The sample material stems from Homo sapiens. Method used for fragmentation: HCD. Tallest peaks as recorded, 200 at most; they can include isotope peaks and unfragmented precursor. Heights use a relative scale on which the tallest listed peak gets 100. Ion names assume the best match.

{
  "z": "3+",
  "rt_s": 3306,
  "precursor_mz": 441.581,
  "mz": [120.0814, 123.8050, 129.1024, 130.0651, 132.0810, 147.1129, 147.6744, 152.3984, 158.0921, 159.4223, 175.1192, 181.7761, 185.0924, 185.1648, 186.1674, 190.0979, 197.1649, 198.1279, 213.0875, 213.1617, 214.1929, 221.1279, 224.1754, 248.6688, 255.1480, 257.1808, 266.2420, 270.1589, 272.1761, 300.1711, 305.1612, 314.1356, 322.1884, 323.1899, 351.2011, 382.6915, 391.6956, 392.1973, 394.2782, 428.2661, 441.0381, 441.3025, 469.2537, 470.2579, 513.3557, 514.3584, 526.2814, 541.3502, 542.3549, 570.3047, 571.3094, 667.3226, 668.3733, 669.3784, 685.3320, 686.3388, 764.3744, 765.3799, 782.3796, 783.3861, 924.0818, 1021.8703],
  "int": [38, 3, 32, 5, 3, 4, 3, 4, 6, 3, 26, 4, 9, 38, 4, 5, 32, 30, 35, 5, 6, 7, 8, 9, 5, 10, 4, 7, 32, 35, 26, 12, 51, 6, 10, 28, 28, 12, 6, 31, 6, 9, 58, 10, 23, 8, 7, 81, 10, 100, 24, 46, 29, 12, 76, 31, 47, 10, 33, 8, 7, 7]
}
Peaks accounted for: Imm-F (120.0814); y1-NH3 (158.0921); y1 (175.1192); int PD-CO (185.0924); int PD (213.0875); a2 (214.1929); b2-H2O (224.1754); int IW-CO (272.1761); int IW (300.1711); y2-NH3 (305.1612); int PDT (314.1356); y2 (322.1884); y2 13C (323.1899); y6-H2O²⁺ (382.6915); y6²⁺ (391.6956); y6²⁺ 13C (392.1973); b3 (428.2661); y3 (469.2537); y3 13C (470.2579); a4 (513.3557); a4 13C (514.3584); b4 (541.3502); b4 13C (542.3549); y4 (570.3047); y4 13C (571.3094); y5-H2O (667.3226); y5 (685.3320); y5 13C (686.3388); y6-H2O (764.3744); y6-H2O 13C (765.3799); y6 (782.3796); y6 13C (783.3861)
Possible sequences: {"KIWIPDTFFR": 0.99}
Modifications: none
Chemical formula: C66H95N15O14
Calculated mass: 1321.7183 Da